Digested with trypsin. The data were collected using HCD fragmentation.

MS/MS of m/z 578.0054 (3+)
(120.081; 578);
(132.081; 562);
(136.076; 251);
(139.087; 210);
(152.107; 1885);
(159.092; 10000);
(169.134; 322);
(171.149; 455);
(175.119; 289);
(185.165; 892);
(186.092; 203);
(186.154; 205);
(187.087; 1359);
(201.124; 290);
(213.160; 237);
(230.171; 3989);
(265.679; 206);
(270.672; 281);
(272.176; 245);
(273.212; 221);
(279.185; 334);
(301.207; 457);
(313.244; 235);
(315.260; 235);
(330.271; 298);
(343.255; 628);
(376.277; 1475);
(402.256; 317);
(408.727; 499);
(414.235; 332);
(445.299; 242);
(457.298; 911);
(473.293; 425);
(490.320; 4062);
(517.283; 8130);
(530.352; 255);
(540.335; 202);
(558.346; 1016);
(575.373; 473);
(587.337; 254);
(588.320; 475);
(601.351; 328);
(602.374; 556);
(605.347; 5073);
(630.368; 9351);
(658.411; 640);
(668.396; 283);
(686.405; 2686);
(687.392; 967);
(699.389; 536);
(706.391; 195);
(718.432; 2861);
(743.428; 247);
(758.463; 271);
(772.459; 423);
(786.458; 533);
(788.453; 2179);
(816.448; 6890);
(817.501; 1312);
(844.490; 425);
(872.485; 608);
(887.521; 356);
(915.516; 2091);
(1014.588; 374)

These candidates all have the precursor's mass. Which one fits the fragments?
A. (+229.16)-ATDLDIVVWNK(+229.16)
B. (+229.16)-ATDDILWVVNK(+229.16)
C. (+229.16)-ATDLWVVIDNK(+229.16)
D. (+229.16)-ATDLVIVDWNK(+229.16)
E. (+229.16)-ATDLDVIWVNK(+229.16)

(+229.16)-ATDLWVVIDNK(+229.16), candidate C. For the b and y ions, the match counts are 6 for A, 5 for B, 12 for C, 6 for D and 6 for E.

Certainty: 0.99
Matched peaks: 376.277 (y1) | 490.320 (y2) | 605.347 (y3) | 718.432 (y4) | 817.501 (y5) | 301.207 (b1) | 402.256 (b2) | 517.283 (b3) | 630.368 (b4) | 816.448 (b5) | 915.516 (b6) | 1014.588 (b7) | 473.293 (y2-NH3) | 587.337 (y3-H2O) | 588.320 (y3-NH3) | 273.212 (a1) | 602.374 (a4) | 788.453 (a5) | 887.521 (a6) | 185.165 (internal-VI-CO) | 213.160 (internal-VI) | 159.092 (Imm-W) | 230.171 (whole tag)